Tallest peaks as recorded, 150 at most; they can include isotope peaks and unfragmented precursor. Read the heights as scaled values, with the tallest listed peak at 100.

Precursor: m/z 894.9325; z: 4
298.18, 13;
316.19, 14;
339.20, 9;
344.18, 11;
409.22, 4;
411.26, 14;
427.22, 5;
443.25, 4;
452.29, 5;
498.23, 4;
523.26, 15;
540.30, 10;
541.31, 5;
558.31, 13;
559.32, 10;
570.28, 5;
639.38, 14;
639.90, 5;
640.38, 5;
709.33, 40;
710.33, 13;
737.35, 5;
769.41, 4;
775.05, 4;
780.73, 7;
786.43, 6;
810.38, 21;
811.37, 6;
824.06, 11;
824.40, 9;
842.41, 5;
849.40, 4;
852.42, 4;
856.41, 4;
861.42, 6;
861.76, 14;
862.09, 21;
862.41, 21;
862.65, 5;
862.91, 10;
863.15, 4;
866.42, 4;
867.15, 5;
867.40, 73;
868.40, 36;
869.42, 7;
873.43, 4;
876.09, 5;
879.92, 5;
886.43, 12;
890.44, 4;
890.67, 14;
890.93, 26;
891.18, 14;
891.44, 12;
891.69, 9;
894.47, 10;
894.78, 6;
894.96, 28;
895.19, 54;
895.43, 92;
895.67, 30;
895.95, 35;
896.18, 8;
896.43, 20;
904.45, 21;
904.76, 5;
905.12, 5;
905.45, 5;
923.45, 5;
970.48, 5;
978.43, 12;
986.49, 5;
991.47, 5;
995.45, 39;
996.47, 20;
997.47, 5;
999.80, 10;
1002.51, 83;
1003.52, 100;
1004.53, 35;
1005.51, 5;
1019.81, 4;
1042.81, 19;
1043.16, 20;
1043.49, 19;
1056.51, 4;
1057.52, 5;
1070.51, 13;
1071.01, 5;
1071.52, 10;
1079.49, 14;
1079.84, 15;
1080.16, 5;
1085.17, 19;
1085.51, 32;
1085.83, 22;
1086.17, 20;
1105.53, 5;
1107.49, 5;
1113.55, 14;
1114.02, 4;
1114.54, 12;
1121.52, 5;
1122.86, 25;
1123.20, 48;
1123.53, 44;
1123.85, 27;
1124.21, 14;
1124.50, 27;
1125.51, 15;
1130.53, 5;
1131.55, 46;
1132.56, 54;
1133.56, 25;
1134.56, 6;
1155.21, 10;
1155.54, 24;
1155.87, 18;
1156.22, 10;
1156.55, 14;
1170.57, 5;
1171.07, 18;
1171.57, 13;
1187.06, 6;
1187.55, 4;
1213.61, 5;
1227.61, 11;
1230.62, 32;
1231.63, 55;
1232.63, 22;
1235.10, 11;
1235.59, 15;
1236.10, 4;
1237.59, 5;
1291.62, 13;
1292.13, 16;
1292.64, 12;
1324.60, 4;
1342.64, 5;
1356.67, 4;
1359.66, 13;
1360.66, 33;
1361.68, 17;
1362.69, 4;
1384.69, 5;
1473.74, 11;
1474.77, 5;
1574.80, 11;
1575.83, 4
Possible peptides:
#1 LPLQESEEEEREERSGLQLSLEQGTGENSFR (high, 90%)
Theoretical neutral mass: 3575.6976 Da; Backbone bonds with an ion: 14 of 30; Protein match: Nuclear autoantigen Sp-100 (SP100, P23497); Residues: 152-182; Measured neutral mass: 3575.701 Da; Residues whose order the peaks leave open: E5-Q18, G26-E27, S29-R31
Annotated peaks: internal-PLQ at 339.20; y3 at 409.22; internal-LSLE at 443.25; b4 at 452.29; y9++ at 498.23; y4 at 523.26; y6 at 709.33; y6 iso1 at 710.33; b20+++ at 780.73; y7 at 810.38; y8-H2O at 849.40; b22+++ at 861.42; b22+++ iso1 at 861.76; b22+++ iso2 at 862.09; y8 at 867.40; y8 iso1 at 868.40; b14-NH3++ at 869.42; precursor-H2O++++ at 890.44; precursor-NH3++++ at 890.67; precursor-NH3++++ iso1 at 890.93; precursor-NH3++++ iso2 at 891.18; y9-NH3 at 978.43; y9 at 995.45; b18++ at 1070.51; b18++ iso1 at 1071.01; b18++ iso2 at 1071.52; y28+++ at 1085.17; y28+++ iso1 at 1085.51; y28+++ iso2 at 1085.83; y28+++ iso3 at 1086.17; y10-NH3 at 1107.49; y29+++ at 1122.86; y10 at 1124.50; y10 iso1 at 1125.51; y30+++ at 1155.21; y30+++ iso1 at 1155.54; y30+++ iso2 at 1155.87; y30+++ iso3 at 1156.22; b20++ at 1170.57; y11 at 1237.59; b22++ at 1291.62; b22++ iso1 at 1292.13; b22++ iso2 at 1292.64; y12 at 1324.60

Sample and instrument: The sample analysed here came from Homo sapiens. Conditions of this sample: strain: U2OS; treatment: untreated; time: 0 h; extract: His10-SUMO-2 conjugate purification (denaturing). Enzyme: trypsin. Fragmentation: HCD.